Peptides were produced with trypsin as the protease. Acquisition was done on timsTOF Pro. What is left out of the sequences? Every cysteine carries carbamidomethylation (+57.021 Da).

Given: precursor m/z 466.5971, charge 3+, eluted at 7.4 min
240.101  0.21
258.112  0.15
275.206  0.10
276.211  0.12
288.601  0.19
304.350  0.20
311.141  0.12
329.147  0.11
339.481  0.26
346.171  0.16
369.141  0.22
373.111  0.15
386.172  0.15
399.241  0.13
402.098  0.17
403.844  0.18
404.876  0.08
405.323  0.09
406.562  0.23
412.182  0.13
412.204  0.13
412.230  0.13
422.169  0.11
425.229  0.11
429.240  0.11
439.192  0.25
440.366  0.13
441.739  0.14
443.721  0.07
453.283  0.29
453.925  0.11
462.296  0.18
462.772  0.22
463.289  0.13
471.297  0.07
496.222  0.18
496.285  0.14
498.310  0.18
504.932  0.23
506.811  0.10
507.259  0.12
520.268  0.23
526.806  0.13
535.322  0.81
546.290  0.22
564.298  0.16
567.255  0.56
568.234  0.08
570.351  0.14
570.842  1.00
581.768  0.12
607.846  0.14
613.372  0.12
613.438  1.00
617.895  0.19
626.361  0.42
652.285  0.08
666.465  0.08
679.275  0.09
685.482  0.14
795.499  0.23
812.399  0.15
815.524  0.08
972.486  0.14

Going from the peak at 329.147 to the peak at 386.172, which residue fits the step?
They sit 57.025 apart, and that matches glycine (G) (residue mass 57.021).

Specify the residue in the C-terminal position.
Lysine (K).

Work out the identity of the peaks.
| m/z | ion |
|---|---|
| 275.206 | y2 |
| 613.438 | y5 |
| 471.297 | y8^2 |
| 506.811 | y9^2 |
| 535.322 | y10^2 |
| 570.842 | y11^2 |
| 258.112 | b2 |
| 329.147 | b3 |
| 386.172 | b4 |
| 795.499 | y7-18 |
| 462.296 | y8-18^2 |
| 462.772 | y8-17^2 |
| 526.806 | y10-17^2 |
| 626.361 | y12-17^2 |
| 240.101 | b2-18 |
| 369.141 | b4-17 |
| 439.192 | b5-18 |
| 567.255 | b6-18 |
| 568.234 | b6-17 |

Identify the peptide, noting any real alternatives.
#1 (+42.01)-SQAGAQEAPIKKK (confidence 0.99)

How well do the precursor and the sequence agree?
The error is +1.5 ppm, given a calculated m/z of 466.5964.